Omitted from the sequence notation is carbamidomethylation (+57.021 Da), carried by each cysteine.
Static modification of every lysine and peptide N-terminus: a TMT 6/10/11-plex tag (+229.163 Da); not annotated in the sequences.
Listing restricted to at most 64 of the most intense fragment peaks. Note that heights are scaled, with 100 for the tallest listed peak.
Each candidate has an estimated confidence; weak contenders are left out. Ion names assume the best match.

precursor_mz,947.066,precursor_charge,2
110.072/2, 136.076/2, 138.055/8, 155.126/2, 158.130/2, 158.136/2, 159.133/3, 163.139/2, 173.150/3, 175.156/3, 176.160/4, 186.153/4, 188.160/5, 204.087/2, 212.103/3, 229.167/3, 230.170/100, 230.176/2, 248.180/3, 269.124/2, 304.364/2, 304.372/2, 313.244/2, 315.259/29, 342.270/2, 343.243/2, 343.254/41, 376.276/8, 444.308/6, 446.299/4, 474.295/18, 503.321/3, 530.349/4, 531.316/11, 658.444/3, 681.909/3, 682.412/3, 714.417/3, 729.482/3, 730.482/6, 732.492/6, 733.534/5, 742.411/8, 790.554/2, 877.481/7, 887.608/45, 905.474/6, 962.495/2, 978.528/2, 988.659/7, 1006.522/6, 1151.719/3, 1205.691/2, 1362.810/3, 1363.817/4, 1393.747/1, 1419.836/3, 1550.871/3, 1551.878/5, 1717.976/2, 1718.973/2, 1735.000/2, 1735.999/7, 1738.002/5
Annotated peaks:
376.28  y1
733.53  y2
790.55  y3
887.61  y4
988.66  y5
1151.72  y6
1362.81  y8
681.91  y8²⁺
1419.84  y9
1550.87  y10
343.25  b1
474.30  b2
531.32  b3
742.41  b5
905.47  b6
1006.52  b7
315.26  a1
446.30  a2
503.32  a3
714.42  a5
877.48  a6
978.53  a7
212.10  int(PN)
269.12  int(GPN)
136.08  imm Y
230.17  intact tag
682.41  y8²⁺ M+1
1363.82  y8 M+1
Leading candidate: IMGPNYTPGKK (99%)
Modifications: only the fixed ones | Chemical formula: C78[13C]12H148N17[15N]3O21S | Explained intensity: 75% | Protein match: Elongation factor 2 (EEF2, P13639) | Residues: 429-439 | Protein's organism: Homo sapiens | Precursor neutral mass: 1892.117 Da | Order taken from the database: P4-N5

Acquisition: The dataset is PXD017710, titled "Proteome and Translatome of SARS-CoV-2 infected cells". The specimen is from Homo sapiens. Methanol/chloroform precipitation, urea lysis, LysC/trypsin digestion, C18 SepPak desalting, TMT labelling, pooling, high-pH reversed-phase fractionation (8 fractions); Q Exactive HF. Sample details: run type: fraction series; material: cells; fraction: 8. Cleaved with trypsin. Fragmentation: HCD; instrument: Q Exactive HF.